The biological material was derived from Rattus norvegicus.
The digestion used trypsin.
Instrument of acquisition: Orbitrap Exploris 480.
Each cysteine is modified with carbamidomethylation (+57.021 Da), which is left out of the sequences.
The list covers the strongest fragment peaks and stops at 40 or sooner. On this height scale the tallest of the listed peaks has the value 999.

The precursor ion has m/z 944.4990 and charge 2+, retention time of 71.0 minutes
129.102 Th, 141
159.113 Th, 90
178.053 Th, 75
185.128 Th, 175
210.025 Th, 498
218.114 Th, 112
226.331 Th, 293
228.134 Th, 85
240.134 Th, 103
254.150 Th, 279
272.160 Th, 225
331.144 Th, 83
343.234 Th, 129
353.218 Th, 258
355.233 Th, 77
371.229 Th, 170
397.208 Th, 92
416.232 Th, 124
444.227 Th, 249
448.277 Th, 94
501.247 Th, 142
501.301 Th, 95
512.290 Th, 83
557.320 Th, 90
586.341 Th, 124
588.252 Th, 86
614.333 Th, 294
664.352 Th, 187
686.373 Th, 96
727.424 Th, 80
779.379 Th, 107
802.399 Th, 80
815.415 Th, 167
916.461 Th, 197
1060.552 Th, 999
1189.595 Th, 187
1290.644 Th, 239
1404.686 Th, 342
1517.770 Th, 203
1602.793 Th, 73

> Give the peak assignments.
129.10 (y1-18); 185.13 (b2); 228.13 (internal LN); 254.15 (b3-18); 272.16 (b3); 343.23 (a4); 353.22 (b4-18); 371.23 (b4); 397.21 (internal PALD); 448.28 (y4); 664.35 (y6); 779.38 (y7); 1060.55 (y10); 1189.60 (y11); 1290.64 (y12); 1404.69 (y13); 1517.77 (y14)

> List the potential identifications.
LASVLNTEPALDSELTSK (0.99)

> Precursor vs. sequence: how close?
A theoretical m/z of 944.4991 puts the error at -0.1 ppm.

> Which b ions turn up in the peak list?
b2, b3 and b4.

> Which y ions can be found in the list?
y4, y6, y7, y10, y11, y12, y13 and y14.

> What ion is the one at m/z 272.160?
mz=272.160; ion=b3; description=the first 3 residues (LAS), charge 1+